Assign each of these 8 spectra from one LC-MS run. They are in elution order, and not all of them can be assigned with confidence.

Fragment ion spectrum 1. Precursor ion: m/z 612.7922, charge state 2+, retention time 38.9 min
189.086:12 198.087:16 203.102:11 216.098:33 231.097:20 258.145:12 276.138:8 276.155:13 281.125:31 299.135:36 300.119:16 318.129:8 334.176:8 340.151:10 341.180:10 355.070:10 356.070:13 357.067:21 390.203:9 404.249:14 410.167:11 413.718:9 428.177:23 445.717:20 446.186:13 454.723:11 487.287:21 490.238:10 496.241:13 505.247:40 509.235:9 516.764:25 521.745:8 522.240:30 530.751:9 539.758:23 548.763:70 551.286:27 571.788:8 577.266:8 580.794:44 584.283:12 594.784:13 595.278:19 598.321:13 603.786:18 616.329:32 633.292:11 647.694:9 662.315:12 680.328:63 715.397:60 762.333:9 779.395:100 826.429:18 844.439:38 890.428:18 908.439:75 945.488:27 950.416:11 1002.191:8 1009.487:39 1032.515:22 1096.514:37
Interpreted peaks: -
Suggested sequence: none found
Neutral mass: 1223.570 Da

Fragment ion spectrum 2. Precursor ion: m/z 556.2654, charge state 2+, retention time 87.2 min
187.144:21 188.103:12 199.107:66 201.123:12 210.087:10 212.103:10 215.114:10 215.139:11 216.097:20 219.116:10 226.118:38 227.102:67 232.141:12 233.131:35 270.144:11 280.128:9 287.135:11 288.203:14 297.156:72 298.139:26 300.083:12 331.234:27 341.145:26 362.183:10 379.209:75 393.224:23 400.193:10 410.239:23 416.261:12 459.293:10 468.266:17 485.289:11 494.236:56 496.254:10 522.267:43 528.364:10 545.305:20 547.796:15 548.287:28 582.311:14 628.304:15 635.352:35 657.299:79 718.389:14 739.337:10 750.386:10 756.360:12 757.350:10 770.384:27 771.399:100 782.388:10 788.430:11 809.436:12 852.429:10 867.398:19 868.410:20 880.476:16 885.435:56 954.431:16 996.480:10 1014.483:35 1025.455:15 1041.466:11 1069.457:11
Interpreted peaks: -
Suggested sequence: not identified
Neutral mass: 1110.516 Da

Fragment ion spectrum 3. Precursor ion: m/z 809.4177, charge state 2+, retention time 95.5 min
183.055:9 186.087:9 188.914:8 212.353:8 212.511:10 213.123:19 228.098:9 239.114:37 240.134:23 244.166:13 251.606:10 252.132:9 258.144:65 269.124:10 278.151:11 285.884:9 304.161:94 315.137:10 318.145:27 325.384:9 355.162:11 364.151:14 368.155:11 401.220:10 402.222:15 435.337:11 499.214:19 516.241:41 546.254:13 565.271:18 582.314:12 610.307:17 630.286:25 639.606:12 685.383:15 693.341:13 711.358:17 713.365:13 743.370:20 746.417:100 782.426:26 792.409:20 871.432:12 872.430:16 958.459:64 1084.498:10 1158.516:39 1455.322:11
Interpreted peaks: -
Suggested sequence: unknown
Neutral mass: 1616.821 Da

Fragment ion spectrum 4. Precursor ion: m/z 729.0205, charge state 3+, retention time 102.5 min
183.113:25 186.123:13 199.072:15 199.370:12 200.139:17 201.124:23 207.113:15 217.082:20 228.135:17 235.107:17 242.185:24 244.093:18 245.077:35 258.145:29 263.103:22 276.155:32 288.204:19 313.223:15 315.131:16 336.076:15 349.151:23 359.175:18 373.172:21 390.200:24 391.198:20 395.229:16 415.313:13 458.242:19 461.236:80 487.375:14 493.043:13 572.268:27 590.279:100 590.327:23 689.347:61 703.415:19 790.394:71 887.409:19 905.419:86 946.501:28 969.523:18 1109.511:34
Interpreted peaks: -
Suggested sequence: no reliable match
Neutral mass: 2184.040 Da
A peptide near this m/z would explain some peaks: LKAYNLQDEGFDTVEANEK (3+, m/z 728.69): 242.185 -> b2; 276.155 -> y2; 313.223 -> b3; 390.200 -> y3; 461.236 -> y4; 590.279 -> y5; 590.327 -> b5; 689.347 -> y6; 703.415 -> b6; 790.394 -> y7; 905.419 -> y8; 946.501 -> b8; 1109.511 -> y10

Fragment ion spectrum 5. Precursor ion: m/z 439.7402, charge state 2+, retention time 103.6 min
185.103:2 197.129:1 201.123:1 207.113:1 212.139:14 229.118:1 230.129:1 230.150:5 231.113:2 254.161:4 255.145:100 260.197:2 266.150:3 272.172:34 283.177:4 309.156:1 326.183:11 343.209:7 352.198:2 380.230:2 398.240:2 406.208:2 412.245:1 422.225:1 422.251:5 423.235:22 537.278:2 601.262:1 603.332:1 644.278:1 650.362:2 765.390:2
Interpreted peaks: 650.362 -> y5; 765.390 -> y6; 229.118 -> b2; 201.123 -> a2
Suggested sequence: LDNVVYR
Probability: 25%
Neutral mass: 877.466 Da

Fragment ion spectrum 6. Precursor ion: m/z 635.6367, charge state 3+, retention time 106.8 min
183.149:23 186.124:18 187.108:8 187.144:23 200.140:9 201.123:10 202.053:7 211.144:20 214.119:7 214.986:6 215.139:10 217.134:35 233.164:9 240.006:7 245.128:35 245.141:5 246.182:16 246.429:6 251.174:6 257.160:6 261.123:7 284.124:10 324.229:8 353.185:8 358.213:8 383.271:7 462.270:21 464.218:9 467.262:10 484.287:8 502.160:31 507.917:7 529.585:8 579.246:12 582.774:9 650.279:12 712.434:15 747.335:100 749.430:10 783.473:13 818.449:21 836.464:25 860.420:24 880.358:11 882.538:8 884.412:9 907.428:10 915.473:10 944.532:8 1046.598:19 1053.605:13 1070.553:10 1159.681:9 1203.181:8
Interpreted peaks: -
Suggested sequence: no reliable match
Neutral mass: 1903.888 Da

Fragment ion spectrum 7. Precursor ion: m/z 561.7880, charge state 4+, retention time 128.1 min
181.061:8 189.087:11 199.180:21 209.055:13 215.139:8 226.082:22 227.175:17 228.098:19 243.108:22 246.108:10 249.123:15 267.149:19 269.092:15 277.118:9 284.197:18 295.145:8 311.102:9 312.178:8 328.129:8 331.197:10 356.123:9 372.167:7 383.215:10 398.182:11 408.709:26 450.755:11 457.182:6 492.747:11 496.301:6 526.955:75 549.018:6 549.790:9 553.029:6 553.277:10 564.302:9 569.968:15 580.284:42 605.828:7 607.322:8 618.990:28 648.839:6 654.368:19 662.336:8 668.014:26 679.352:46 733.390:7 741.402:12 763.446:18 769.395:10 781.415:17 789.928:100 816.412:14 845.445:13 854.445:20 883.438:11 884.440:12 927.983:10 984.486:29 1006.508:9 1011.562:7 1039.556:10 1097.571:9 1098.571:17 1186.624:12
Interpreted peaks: -
Suggested sequence: unassigned
Neutral mass: 2243.123 Da
A peptide near this m/z would explain some peaks: STGLLLLTNDGTLAHR (3+, m/z 561.31): 189.087 -> b2; 246.108 -> b3; 312.178 -> y2; 383.215 -> y3; 496.301 -> y4; 654.368 -> y6; 769.395 -> y7; 883.438 -> y8; 984.486 -> y9; 1097.571 -> y10; 1186.624 -> b12

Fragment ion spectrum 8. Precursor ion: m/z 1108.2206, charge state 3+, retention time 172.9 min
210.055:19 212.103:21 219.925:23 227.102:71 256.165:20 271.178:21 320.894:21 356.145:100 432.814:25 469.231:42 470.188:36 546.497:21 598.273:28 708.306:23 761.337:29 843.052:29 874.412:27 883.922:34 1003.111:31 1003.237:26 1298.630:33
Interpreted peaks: -
Suggested sequence: not identified
Neutral mass: 3321.640 Da

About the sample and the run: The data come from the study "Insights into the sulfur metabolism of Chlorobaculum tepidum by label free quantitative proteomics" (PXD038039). The analysed material came from Chlorobaculum tepidum TLS. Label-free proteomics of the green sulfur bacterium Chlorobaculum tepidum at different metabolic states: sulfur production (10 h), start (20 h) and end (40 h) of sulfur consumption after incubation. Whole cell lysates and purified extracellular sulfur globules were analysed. Sample details: material: whole cell lysate; time: 40 hours post incubation. Digestion: trypsin. Fragmentation method: HCD.